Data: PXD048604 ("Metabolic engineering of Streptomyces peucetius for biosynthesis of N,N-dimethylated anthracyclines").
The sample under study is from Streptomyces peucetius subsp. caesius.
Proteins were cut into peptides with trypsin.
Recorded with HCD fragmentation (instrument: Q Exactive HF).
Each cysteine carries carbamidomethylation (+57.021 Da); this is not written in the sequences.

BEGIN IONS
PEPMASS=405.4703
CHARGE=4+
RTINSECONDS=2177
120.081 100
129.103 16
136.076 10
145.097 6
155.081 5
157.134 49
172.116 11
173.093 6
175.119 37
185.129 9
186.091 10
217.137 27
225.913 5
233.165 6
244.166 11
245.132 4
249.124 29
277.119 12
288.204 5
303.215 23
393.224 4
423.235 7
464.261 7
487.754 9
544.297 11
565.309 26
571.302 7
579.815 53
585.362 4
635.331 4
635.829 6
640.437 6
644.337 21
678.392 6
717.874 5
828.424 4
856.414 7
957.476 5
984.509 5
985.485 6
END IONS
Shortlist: {"ALFEAIEREQEKR": 0.99}
Formula: C70H115N21O23
Monoisotopic mass: 1617.8475 Da
Precursor mass error: +2.9 ppm
Matched intensity: 66%
Protein: 4-hydroxyphenylpyruvate dioxygenase (hppD, A0ABY6I8Q6)
Protein positions: 366-378
Stretches of unproven order: A1-L2, R8-E11
Fragment annotation: 120.081 [immonium F] | 157.134 [a2] | 175.119 [y1] | 185.129 [b2] | 249.124 [int FE-CO] | 277.119 [int FE] | 303.215 [y2] | 423.235 [y6²⁺] | 487.754 [y7²⁺] | 544.297 [y8²⁺] | 571.302 [y9-NH3²⁺] | 579.815 [y9²⁺] | 635.331 [y10-H2O²⁺] | 635.829 [y10-NH3²⁺] | 644.337 [y10²⁺] | 717.874 [y11²⁺] | 957.476 [y7-NH3]
Apparently also in the isolation window: MLTAFAR, 2+, precursor 405.22. Ions: 245.132 [b2] | 393.224 [y3] | 464.261 [y4] | 565.309 [y5] | 678.392 [y6]